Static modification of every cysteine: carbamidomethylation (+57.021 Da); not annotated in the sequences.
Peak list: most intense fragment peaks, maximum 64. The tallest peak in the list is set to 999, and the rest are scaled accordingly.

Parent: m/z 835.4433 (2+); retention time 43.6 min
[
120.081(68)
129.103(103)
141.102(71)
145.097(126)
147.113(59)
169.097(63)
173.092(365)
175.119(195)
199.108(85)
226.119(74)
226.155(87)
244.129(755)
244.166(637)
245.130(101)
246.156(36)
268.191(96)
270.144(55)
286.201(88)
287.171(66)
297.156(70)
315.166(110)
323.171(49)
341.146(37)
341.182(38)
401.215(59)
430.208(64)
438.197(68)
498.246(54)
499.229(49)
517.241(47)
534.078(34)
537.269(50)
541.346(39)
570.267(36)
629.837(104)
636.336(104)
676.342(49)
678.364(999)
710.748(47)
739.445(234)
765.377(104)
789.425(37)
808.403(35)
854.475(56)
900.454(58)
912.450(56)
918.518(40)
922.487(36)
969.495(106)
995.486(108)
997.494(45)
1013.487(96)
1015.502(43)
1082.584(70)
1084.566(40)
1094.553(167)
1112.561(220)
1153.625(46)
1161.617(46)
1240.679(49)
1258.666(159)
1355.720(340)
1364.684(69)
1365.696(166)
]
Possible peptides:
1) TAAAPPGADVVEFTVPK [99%]
Chemical formula: C76H120N18O24
Calculated mass: 1668.8723 Da
Mass error: -0.1 ppm
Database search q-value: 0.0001
Organism: Myxococcus xanthus
Matched peaks: {"F immonium": 120.08, "y1-H2O": 129.10, "int. AP-CO": 141.10, "a2": 145.10, "y1": 147.11, "int. AP": 169.10, "b2": 173.09, "b3-H2O": 226.12, "y2-H2O": 226.16, "b3": 244.13, "y2": 244.17, "a4": 287.17, "b4-H2O": 297.16, "b4": 315.17, "int. APPG": 323.17, "int. PGAD": 341.15, "int. PPGAD": 438.20, "int. PPGADV": 537.27, "y12++": 629.84, "y13++": 678.36, "y11": 1161.62, "y12": 1258.67, "y13": 1355.72}

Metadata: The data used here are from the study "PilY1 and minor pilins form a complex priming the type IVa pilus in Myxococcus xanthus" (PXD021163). This one is from Myxococcus xanthus DK 1622. The protein sample was treated with trypsin for digestion. Measurements were performed with Q Exactive as the instrument.